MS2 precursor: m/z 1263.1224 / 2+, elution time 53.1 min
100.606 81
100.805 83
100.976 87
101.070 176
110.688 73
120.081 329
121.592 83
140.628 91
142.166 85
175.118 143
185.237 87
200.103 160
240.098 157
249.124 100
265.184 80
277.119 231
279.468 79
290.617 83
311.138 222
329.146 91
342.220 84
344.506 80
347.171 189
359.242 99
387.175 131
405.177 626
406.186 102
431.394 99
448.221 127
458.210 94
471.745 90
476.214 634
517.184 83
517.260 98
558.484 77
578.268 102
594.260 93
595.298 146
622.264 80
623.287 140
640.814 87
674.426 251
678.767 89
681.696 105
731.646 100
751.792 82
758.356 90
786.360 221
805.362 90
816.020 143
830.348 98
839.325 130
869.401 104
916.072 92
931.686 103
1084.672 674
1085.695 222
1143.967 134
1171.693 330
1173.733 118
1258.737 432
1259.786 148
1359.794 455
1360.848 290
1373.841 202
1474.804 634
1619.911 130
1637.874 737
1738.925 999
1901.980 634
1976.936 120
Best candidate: FEQAFYTYDTSSPSILTLTAIR as its M+1 isotope (0.90)
Modified residues: none
Formula: C116H174N26O37
Calculated monoisotopic mass: 2523.2533 Da
Share of listed intensity explained: 65%
Backbone bonds with an ion: 14 of 21
Precursor neutral mass: 2524.230 Da (M+1 peak)
Residues whose order the peaks leave open: F1-E2, P13-L16, T17-T19, A20-I21
Fragment assignments:
ion	m/z
immonium Q	101.070
immonium F	120.081
y1	175.118
QA internal	200.103
a2	249.124
b2	277.119
FY internal	311.138
EQA internal	329.146
y3-NH3	342.220
QAF internal	347.171
y3	359.242
b3	405.177
a4	448.221
b4-H2O	458.210
b4	476.214
b5	623.287
y6	674.426
a6	758.356
b6	786.360
y10	1084.672
y11	1171.693
y12	1258.737
y13	1359.794
y14	1474.804
y15	1637.874
y16	1738.925
y17	1901.980

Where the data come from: Biological source: Homo sapiens. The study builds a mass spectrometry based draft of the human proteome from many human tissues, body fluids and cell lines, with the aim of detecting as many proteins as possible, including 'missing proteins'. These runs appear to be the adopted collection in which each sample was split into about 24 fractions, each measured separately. The proteins underwent trypsin digestion. Fragmentation used: HCD.